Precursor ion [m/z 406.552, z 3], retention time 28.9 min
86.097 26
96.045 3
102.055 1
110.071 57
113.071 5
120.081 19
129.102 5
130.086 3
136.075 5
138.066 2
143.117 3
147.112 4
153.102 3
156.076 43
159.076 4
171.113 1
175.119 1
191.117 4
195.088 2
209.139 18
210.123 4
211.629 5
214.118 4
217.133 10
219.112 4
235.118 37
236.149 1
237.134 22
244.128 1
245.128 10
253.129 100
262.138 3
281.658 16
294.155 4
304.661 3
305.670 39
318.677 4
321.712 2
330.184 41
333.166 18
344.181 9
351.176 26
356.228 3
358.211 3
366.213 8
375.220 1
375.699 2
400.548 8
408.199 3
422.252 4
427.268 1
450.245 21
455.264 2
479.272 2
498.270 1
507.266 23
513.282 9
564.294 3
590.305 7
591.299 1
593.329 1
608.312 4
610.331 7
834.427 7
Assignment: HVNVGTPFIPH (99%)
Chemical formula: C57H84N16O14 | Monoisotopic mass: 1216.6353 Da | Matched intensity: 78% | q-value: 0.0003 | Order not fixed by the main ion series: H1-V2
Assignments: 86.10 immonium L/I, 110.07 immonium H, 120.08 immonium F, 138.07 y1-H2O, 156.08 y1, 159.08 internal GT, 209.14 a2, 214.12 internal VN, 235.12 y2-H2O, 237.13 b2, 245.13 b5-H2O(2+), 253.13 y2, 304.66 b6(2+), 305.67 y5(2+), 333.17 b3-H2O, 344.18 b7-H2O(2+), 351.18 b3, 358.21 internal PFI, 366.21 y3, 375.70 y7-H2O(2+), 400.55 parent-H2O(3+), 422.25 a4, 450.25 b4, 455.26 internal PFIP, 479.27 a5, 507.27 b5, 513.28 y4, 590.31 b6-H2O, 608.31 b6, 610.33 y5, 834.43 b8-H2O

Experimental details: Salivary glands of four mature females per species dissected, sonicated in extraction buffer, centrifuged; reduced, alkylated, 2D Clean-Up Kit, in-solution trypsin digestion; nanoLC-ESI Q Exactive Plus, positive mode. Sample details: material: salivary glands (mature females); extract: soluble protein, trypsin digest. Digestion of the proteins employed trypsin. MS instrument: Q Exactive Plus.